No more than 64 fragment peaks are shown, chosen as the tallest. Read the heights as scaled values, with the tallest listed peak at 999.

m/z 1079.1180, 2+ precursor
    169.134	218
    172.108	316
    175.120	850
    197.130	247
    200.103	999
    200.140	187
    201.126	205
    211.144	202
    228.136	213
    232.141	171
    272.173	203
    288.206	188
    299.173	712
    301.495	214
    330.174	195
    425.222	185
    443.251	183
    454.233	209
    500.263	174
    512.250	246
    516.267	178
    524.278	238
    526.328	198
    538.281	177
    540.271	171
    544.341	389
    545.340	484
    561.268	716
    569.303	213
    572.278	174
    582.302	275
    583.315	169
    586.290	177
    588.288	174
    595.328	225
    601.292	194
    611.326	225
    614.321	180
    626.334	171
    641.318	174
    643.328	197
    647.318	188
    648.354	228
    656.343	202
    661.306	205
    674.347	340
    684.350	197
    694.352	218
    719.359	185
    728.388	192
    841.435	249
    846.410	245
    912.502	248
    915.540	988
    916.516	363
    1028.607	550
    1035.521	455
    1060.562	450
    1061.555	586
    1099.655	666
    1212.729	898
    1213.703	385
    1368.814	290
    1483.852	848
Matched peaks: y1 +R (175.120) | y2 +G (232.141) | y9 (915.540) | y10 +L (1028.607) | y11 +A (1099.655) | y12 +L (1212.729) | y14 +GV (1368.814) | y15 +D (1483.852) | b2 +[Carbamidomethyl]-AA (200.103) | b3 +V (299.173) | b5 +FD (561.268) | b6 +L (674.347) | b8 +DG (846.410) | b6-H2O (656.343) | a2 (172.108) | internal-LP (211.144)
Putative peptide: [Carbamidomethyl]-AAVFDLDGVLALPAVFGVLGR, 75%
Measured neutral mass: 2156.221 Da

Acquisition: organism=Homo sapiens. Recorded for this sample: material: kidney biopsy, formalin-fixed paraffin-embedded; clinical group: focal segmental glomerulosclerosis (children). The protein sample was treated with trypsin for digestion. MS2 spectra: HCD, acquired on Q Exactive HF.